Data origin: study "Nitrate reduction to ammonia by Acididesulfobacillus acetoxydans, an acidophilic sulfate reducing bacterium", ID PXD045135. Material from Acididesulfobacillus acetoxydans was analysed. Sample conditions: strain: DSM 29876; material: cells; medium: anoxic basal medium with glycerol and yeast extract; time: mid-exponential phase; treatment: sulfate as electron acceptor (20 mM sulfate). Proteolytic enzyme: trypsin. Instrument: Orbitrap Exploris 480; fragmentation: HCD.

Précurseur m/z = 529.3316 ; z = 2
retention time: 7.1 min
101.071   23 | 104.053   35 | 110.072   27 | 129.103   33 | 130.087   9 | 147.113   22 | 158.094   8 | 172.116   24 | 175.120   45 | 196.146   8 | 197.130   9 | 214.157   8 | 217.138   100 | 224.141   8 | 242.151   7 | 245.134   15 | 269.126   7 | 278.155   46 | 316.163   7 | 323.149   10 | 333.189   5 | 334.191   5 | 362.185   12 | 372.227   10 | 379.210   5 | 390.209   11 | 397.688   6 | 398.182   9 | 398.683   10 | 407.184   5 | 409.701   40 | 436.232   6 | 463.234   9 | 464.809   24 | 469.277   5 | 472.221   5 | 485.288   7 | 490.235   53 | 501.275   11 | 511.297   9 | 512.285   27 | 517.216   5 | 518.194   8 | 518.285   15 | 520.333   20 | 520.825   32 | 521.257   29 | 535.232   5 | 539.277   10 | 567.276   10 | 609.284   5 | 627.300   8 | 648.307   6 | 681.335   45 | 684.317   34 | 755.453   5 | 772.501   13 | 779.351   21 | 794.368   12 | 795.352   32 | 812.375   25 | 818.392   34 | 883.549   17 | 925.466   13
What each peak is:
175.120 y1
772.501 y7
464.809 y8(2+)
755.453 b7
883.549 b8
158.094 y1-17
269.126 b2-17
520.333 parent-18(2+)
520.825 parent-17(2+)
Likeliest peptide: ERVISGLKR
Estimated confidence: good
Modified residues: none
Chemical formula: C45H84N16O13
Monoisotopic mass: 1056.6404 Da
Error: +7.8 ppm
Share of listed intensity explained: 15%
Bonds covered: 4 of 8
Organism: Acididesulfobacillus acetoxydans
Stretches of unproven order: V3-L7